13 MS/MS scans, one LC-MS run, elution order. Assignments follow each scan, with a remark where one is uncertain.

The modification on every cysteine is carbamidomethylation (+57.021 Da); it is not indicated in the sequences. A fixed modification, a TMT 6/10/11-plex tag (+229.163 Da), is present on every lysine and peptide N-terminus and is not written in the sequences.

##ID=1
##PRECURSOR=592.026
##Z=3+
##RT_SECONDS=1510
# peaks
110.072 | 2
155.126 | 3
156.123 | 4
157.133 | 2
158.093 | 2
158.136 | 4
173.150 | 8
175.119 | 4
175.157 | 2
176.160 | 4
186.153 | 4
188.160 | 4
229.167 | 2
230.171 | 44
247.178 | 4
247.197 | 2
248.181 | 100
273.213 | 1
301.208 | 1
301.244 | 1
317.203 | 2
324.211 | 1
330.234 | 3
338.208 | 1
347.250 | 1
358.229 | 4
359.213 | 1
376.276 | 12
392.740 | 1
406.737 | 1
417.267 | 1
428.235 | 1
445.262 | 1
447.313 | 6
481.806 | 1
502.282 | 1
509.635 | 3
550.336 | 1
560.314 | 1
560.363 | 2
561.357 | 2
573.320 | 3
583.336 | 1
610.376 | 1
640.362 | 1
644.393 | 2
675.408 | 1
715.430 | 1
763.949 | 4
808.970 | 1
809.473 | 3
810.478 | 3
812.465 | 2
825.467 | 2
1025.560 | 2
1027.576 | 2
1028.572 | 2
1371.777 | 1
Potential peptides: no peptide assigned

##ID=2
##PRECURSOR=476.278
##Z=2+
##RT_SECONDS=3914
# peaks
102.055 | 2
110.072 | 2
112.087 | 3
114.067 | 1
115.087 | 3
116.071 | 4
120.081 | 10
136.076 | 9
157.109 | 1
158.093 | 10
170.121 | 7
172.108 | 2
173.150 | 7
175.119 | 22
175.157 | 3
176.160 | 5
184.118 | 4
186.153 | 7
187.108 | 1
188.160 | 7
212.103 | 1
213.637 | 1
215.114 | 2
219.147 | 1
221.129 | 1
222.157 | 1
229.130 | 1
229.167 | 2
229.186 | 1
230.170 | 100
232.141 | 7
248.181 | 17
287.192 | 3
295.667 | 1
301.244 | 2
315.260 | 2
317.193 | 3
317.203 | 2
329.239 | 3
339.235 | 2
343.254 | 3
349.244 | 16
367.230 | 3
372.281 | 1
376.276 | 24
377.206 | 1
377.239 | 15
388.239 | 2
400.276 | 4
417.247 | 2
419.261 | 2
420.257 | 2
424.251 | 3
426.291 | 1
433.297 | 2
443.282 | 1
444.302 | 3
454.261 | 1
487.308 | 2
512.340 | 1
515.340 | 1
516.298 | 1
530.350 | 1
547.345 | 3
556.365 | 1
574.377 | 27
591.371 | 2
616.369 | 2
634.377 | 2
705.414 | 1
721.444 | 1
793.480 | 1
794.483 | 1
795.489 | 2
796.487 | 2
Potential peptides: unknown

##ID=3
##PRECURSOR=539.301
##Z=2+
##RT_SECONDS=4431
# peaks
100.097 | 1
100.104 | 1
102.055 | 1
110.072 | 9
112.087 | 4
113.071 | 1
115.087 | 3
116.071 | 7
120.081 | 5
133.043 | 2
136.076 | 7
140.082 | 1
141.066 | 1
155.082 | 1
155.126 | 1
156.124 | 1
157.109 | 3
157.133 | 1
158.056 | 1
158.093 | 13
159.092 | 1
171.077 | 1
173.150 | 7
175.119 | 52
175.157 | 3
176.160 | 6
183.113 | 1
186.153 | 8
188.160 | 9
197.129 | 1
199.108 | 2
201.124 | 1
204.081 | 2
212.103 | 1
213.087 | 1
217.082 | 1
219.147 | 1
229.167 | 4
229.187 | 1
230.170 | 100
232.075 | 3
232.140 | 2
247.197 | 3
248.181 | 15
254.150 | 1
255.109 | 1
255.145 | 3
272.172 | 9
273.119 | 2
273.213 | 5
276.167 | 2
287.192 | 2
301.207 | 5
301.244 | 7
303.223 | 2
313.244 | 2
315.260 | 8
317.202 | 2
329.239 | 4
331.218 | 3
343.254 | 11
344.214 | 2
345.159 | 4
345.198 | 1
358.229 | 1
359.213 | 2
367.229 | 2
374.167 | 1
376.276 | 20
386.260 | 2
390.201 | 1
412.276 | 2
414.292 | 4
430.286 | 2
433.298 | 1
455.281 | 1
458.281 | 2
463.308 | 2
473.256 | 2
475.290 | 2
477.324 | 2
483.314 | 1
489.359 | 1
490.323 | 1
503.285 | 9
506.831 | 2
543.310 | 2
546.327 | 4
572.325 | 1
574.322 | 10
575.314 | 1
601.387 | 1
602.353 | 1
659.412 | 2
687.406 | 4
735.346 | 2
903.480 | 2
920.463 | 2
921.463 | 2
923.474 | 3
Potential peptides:
* LCALTDR (confidence 0.40)
Identified fragments:
m/z 112.087: imm. R-NH3
m/z 133.043: imm. C(cam)
m/z 157.109: y1-H2O
m/z 158.093: y1-NH3
m/z 175.119: y1
m/z 230.170: intact tag
m/z 273.119: y2-NH3
m/z 315.260: a1
m/z 343.254: b1
m/z 345.159: int CAL
m/z 374.167: y3-NH3
m/z 475.290: a2
m/z 503.285: b2
m/z 546.327: a3
m/z 574.322: b3
m/z 575.314: y5
m/z 659.412: a4
m/z 687.406: b4
m/z 735.346: y6
m/z 903.480: b6

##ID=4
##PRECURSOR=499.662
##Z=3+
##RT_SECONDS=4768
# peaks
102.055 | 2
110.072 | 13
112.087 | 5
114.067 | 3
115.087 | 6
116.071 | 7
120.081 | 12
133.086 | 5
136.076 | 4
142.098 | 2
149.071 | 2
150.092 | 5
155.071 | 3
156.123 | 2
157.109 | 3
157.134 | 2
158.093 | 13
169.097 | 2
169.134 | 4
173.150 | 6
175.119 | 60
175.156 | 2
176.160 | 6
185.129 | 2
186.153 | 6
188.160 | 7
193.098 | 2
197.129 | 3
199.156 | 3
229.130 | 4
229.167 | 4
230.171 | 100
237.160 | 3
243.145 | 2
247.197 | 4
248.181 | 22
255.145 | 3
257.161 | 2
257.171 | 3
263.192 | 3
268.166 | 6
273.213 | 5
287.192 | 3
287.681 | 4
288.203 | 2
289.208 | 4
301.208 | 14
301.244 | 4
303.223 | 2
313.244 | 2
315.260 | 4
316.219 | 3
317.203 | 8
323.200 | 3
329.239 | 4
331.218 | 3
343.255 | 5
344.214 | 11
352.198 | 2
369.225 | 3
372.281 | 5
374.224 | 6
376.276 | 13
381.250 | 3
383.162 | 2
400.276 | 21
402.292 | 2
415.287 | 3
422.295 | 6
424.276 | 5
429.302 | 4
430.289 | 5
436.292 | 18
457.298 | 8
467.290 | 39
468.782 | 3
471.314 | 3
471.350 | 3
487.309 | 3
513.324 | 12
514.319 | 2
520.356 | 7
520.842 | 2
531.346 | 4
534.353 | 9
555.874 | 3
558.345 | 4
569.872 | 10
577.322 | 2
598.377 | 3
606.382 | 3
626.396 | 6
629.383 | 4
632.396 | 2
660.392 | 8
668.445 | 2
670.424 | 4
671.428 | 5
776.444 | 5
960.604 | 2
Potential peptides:
* NLGKPVALAR (confidence 0.85)
Modifications: only the fixed ones
Identified fragments:
m/z 112.087: imm. R-NH3
m/z 157.109: y1-H2O
m/z 158.093: y1-NH3
m/z 175.119: y1
m/z 229.130: y2-NH3
m/z 230.171: intact tag
m/z 268.166: int PVA
m/z 316.219: a1
m/z 344.214: b1
m/z 381.250: int PVAL
m/z 429.302: a2
m/z 436.292: b4++
m/z 457.298: b2
m/z 514.319: b3
m/z 520.842: y8++
m/z 534.353: b6++
m/z 569.872: b7++
m/z 626.396: y6

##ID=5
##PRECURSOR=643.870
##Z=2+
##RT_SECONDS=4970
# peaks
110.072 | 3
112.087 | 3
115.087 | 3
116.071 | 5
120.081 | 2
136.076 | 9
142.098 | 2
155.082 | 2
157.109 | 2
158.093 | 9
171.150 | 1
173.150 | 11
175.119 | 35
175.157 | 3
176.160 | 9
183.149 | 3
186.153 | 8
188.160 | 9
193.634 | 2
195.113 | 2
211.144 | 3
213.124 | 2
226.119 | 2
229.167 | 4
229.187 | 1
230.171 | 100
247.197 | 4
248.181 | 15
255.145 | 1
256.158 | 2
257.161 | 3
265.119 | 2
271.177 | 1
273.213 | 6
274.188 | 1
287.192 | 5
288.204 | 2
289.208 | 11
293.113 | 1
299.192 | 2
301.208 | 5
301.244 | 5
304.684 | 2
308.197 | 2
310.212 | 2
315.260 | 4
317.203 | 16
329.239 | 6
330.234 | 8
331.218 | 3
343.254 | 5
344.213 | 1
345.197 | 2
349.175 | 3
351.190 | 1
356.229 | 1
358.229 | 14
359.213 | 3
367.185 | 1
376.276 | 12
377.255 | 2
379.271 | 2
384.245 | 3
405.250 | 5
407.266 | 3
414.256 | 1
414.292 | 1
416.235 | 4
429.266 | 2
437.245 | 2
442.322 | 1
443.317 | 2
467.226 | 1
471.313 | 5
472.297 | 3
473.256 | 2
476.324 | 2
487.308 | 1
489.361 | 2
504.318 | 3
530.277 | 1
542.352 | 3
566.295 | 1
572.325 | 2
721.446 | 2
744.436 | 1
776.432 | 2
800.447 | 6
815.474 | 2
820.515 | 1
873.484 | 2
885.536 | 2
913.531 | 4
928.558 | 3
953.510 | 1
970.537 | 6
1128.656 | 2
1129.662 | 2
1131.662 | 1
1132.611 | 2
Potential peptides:
* SPPPLVYER (confidence 0.85)
Modifications: only the fixed ones
Species: Emiliania huxleyi
Identified fragments:
m/z 112.087: imm. R-NH3
m/z 136.076: imm. Y
m/z 157.109: y1-H2O
m/z 158.093: y1-NH3
m/z 175.119: y1
m/z 230.171: intact tag
m/z 289.208: a1
m/z 308.197: int PPL
m/z 310.212: int PLV
m/z 317.203: b1
m/z 405.250: int PPPL
m/z 407.266: int PPLV
m/z 414.256: b2
m/z 437.245: y7++
m/z 467.226: y3
m/z 504.318: int PPPLV
m/z 566.295: y4
m/z 721.446: b5
m/z 776.432: y6
m/z 820.515: b6
m/z 873.484: y7
m/z 953.510: y8-NH3
m/z 970.537: y8

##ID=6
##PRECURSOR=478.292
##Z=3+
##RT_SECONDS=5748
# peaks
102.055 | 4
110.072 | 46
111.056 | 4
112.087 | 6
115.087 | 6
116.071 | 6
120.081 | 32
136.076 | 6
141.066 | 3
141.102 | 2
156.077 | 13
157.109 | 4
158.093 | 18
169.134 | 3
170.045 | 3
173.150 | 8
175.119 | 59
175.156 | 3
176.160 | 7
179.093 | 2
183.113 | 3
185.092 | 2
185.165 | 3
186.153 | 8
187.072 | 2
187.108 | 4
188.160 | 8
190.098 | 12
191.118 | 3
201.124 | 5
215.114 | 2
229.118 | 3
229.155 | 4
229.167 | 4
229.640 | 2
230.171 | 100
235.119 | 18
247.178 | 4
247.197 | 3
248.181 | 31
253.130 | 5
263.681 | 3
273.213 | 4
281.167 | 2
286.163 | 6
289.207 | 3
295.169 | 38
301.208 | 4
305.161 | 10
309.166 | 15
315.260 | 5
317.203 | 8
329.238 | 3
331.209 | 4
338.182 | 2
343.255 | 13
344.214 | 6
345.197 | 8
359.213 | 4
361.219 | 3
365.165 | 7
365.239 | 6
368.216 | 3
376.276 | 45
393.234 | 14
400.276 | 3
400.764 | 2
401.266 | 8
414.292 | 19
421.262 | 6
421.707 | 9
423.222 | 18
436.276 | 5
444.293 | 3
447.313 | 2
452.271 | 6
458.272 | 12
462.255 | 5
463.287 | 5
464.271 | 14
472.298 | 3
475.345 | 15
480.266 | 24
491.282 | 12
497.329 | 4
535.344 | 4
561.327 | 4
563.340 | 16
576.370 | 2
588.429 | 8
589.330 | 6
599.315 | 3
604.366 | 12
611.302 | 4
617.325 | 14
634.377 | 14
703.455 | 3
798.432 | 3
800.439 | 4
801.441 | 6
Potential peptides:
* YSHLDLVK (confidence 0.95)
Modifications: only the fixed ones
Species: Emiliania huxleyi
Identified fragments:
m/z 110.072: imm. H
m/z 136.076: imm. Y
m/z 230.171: intact tag
m/z 309.166: b3++
m/z 338.182: int SHL
m/z 365.239: a1
m/z 376.276: y1
m/z 393.234: b1
m/z 423.222: b5++
m/z 452.271: a2
m/z 462.255: b2-H2O
m/z 475.345: y2
m/z 480.266: b2
m/z 588.429: y3
m/z 589.330: a3
m/z 599.315: b3-H2O
m/z 617.325: b3
m/z 703.455: y4

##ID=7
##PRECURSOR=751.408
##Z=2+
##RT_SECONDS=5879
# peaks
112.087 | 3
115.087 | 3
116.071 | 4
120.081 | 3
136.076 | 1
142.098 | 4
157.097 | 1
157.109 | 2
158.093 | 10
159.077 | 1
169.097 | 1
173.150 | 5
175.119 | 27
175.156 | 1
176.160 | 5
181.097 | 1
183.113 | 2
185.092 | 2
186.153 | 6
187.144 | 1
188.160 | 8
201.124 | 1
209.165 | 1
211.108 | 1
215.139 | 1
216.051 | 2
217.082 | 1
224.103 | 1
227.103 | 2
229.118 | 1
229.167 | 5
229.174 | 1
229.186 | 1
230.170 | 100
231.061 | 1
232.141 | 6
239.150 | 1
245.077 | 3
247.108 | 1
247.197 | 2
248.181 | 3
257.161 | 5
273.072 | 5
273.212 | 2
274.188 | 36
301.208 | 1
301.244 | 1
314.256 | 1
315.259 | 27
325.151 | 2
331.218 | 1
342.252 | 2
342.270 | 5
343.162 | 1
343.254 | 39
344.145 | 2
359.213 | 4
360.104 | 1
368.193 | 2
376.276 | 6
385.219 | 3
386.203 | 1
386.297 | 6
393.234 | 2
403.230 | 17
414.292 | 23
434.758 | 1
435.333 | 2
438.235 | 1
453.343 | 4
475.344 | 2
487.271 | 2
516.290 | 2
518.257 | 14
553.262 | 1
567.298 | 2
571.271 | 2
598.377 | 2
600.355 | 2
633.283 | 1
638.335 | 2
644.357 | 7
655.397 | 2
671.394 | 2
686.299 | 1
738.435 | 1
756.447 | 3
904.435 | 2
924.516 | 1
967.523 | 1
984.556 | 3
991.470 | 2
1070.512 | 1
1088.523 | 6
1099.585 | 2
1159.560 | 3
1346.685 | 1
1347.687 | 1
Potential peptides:
* EQLGVDLDEVR (confidence 0.95)
Modifications: only the fixed ones
Species: Emiliania huxleyi
Identified fragments:
m/z 112.087: imm. R-NH3
m/z 157.109: y1-H2O
m/z 158.093: y1-NH3
m/z 175.119: y1
m/z 230.170: intact tag
m/z 257.161: y2-NH3
m/z 274.188: y2
m/z 331.218: a1
m/z 344.145: int DLD
m/z 359.213: b1
m/z 385.219: y3-H2O
m/z 386.203: y3-NH3
m/z 403.230: y3
m/z 487.271: b2
m/z 518.257: y4
m/z 600.355: b3
m/z 738.435: b5-H2O
m/z 756.447: b5
m/z 967.523: b7-NH3
m/z 984.556: b7
m/z 1099.585: b8

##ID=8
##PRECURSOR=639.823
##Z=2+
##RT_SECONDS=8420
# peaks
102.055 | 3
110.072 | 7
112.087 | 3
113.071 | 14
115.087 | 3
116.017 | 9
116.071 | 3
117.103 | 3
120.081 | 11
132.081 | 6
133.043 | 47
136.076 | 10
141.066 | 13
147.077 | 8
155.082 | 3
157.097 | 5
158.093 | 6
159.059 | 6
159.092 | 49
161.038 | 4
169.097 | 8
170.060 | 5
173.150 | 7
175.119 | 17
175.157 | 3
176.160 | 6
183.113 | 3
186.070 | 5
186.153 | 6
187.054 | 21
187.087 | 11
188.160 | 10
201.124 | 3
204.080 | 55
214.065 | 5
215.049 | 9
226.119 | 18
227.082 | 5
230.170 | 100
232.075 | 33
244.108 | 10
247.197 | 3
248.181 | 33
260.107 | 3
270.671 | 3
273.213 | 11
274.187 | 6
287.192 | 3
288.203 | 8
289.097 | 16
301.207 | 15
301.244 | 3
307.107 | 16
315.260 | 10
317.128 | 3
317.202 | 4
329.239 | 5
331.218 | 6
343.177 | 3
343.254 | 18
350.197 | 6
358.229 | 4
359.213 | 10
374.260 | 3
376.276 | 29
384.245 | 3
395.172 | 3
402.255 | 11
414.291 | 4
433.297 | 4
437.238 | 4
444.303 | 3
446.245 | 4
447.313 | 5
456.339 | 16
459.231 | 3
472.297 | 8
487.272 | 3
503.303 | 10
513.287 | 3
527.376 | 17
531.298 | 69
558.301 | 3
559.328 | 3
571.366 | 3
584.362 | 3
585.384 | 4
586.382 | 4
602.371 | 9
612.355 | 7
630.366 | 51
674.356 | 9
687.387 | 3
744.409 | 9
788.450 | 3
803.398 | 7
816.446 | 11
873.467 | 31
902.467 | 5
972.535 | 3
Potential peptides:
* ATEVWGVCAG (confidence 0.95)
Modifications: only the fixed ones
Species: Emiliania huxleyi
Identified fragments:
m/z 102.055: imm. E
m/z 133.043: imm. C(cam)
m/z 147.077: y2
m/z 159.092: imm. W
m/z 230.170: intact tag
m/z 273.213: a1
m/z 289.097: y3-H2O
m/z 301.207: b1
m/z 307.107: y3
m/z 317.128: int GVC
m/z 343.177: int VWG
m/z 374.260: a2
m/z 384.245: b2-H2O
m/z 402.255: b2
m/z 503.303: a3
m/z 513.287: b3-H2O
m/z 531.298: b3
m/z 602.371: a4
m/z 612.355: b4-H2O
m/z 630.366: b4
m/z 788.450: a5
m/z 816.446: b5
m/z 873.467: b6
m/z 972.535: b7

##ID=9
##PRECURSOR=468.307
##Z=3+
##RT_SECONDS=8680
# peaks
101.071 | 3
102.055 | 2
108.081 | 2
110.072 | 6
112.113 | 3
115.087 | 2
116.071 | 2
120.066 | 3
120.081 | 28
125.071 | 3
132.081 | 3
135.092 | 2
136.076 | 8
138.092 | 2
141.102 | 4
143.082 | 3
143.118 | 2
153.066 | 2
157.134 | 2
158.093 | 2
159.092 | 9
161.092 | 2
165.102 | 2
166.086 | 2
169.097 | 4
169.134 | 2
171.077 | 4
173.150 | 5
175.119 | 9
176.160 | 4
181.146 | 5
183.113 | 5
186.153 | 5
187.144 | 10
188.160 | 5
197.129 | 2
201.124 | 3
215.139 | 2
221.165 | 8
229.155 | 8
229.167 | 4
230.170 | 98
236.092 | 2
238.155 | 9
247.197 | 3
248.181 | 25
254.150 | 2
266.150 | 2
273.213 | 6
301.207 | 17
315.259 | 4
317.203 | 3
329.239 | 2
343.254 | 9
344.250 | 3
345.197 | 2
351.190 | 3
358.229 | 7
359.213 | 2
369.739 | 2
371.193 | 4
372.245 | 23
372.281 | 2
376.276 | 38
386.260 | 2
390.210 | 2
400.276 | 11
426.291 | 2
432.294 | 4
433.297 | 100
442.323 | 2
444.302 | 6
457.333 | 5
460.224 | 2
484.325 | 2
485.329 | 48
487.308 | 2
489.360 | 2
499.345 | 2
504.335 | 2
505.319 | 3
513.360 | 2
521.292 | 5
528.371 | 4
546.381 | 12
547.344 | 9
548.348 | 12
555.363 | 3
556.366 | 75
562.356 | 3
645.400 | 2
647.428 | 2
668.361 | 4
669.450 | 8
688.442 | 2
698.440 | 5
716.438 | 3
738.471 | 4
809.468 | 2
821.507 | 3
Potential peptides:
* AALAISTIGK (confidence 0.99)
Modifications: only the fixed ones
Species: Emiliania huxleyi
Identified fragments:
m/z 183.113: int IS-H2O
m/z 187.144: int TI-CO
m/z 197.129: int TI-H2O
m/z 201.124: int IS
m/z 215.139: int TI
m/z 230.170: intact tag
m/z 273.213: a1
m/z 301.207: b1
m/z 344.250: a2
m/z 372.245: b2
m/z 376.276: y1
m/z 433.297: y2
m/z 457.333: a3
m/z 485.329: b3
m/z 528.371: y3-H2O
m/z 546.381: y3
m/z 556.366: b4
m/z 647.428: y4
m/z 669.450: b5
m/z 738.471: b6-H2O

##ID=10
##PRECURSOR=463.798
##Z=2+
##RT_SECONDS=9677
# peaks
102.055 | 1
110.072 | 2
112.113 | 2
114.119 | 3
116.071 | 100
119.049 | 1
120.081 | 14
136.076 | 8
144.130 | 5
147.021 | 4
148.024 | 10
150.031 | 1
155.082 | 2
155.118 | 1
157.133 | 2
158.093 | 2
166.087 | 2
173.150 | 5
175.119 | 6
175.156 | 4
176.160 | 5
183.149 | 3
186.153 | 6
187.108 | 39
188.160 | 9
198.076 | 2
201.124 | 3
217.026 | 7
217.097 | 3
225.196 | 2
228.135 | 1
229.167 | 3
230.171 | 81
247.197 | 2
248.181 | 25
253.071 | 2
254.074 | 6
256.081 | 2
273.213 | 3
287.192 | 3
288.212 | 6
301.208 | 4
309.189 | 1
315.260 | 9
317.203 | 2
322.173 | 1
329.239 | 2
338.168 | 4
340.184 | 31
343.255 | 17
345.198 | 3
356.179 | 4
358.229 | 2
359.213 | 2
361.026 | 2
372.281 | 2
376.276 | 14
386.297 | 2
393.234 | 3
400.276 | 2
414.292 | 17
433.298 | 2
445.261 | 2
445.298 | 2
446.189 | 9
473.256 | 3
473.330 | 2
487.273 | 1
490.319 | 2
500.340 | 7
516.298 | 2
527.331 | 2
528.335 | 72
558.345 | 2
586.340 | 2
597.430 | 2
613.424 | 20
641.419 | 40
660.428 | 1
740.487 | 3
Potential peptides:
* IANLVAP (confidence 0.65)
Identified fragments:
m/z 116.071: y1
m/z 187.108: y2
m/z 228.135: int NL
m/z 230.171: intact tag
m/z 315.260: a1
m/z 343.255: b1
m/z 386.297: a2
m/z 414.292: b2
m/z 500.340: a3
m/z 528.335: b3
m/z 613.424: a4
m/z 641.419: b4
m/z 740.487: b5

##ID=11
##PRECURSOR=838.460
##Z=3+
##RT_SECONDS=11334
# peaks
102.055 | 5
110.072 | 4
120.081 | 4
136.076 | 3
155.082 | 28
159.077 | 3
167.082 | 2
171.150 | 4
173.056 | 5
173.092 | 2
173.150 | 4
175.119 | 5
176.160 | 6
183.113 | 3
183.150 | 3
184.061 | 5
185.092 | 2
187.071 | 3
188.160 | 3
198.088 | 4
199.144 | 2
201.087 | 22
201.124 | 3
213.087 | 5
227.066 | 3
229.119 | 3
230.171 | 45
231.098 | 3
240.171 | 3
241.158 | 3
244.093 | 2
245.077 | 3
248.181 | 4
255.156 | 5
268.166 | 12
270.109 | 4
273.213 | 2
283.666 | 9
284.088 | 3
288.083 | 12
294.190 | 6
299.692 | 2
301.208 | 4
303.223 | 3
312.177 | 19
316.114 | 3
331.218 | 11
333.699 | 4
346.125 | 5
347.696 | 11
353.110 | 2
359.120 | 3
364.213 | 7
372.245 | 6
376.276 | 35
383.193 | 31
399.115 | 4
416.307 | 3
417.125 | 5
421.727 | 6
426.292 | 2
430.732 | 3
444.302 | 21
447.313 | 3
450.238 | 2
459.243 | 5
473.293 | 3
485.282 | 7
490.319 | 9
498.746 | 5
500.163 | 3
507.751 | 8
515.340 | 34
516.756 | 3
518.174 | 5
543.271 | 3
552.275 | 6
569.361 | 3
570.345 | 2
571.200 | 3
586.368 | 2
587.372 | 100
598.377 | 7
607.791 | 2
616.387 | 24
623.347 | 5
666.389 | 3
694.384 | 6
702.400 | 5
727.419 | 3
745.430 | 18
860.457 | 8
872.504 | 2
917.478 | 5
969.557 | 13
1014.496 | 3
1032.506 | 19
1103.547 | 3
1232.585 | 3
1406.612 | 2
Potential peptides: no confident match

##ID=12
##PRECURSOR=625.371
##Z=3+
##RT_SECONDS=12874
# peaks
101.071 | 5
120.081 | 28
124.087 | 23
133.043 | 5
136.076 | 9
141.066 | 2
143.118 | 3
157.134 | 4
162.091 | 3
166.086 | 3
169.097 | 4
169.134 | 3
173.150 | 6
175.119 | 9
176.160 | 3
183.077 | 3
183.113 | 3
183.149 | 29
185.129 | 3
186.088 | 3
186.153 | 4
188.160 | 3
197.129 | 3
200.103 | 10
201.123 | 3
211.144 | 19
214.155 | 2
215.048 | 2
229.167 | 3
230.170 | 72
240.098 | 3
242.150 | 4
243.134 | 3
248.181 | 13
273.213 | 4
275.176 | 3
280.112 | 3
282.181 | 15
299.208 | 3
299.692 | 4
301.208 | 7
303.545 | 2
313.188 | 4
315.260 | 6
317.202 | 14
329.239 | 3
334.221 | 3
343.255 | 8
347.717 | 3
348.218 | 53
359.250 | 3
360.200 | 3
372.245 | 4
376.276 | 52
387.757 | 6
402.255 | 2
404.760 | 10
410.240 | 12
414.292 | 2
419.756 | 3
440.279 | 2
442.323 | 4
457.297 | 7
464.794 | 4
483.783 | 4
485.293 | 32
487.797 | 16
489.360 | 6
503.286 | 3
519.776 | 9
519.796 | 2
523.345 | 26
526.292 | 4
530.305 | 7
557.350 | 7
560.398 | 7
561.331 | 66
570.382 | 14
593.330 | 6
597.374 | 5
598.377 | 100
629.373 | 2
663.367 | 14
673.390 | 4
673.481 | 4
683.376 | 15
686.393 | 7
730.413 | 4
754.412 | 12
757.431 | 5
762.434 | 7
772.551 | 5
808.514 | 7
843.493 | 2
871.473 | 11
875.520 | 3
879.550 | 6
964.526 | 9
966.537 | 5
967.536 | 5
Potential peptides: no confident match

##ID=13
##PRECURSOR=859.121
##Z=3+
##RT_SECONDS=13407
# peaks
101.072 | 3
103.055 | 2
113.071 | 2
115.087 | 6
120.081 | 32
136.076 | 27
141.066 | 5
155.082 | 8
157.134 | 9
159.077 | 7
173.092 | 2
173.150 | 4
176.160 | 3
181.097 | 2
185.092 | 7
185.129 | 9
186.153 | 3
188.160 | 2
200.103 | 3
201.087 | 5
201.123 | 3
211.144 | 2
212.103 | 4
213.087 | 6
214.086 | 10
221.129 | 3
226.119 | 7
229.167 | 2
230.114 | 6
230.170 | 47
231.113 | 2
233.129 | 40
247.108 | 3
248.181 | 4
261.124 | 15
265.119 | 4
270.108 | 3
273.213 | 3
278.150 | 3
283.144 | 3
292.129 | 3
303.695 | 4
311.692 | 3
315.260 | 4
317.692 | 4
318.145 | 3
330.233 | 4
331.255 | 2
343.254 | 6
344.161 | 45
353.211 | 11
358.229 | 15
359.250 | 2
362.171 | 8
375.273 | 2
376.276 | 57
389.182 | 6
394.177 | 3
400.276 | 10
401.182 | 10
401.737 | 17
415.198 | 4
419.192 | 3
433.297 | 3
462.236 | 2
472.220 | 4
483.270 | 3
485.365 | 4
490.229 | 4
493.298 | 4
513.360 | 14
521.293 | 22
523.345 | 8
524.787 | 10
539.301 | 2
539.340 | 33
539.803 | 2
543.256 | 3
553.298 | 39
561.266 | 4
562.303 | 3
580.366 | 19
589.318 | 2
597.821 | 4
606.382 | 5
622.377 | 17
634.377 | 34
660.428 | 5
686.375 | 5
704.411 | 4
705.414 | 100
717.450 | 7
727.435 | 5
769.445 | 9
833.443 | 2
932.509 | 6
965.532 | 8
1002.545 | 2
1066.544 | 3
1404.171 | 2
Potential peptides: none found
A peptide near this m/z would explain some peaks: IGIFGM(ox)SDISSPYQPGGPQSGPDATFGFK/4 at m/z 858.94, with y1 376.276, b2 400.276, b3 513.360, y2 523.345, y3 580.366, b4 660.428, b5 717.450, y4 727.435, b8 1066.544

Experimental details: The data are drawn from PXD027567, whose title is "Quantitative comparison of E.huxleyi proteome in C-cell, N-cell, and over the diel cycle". Source species: Emiliania huxleyi. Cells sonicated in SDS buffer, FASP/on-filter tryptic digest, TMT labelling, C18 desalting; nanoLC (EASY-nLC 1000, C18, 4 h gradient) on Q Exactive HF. Protein digestion was performed with trypsin. Data were collected with HCD fragmentation on Q Exactive HF.